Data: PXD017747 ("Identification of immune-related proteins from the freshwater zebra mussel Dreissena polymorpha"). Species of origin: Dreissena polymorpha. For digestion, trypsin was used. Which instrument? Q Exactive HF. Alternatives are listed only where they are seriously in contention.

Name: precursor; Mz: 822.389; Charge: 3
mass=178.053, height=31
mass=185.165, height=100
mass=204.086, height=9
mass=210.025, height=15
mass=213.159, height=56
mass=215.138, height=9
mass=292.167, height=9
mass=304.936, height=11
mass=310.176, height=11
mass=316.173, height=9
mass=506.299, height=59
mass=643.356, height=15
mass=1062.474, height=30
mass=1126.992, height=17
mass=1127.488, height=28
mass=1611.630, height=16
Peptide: VLEAATEEERETSDFDHPVYK (confidence 0.90)
Explained intensity: 76% | Source protein: Tetratricopeptide SHNi-TPR domain-containing protein (DPMN_192605, A0A9D3Y3S3)
Peak assignments:
y2: 310.176
y4: 506.299
y5: 643.356
y18^2: 1062.474
y19^2: 1126.992
b2: 213.159
y2-18: 292.167
a2: 185.165
y19^2 iso1: 1127.488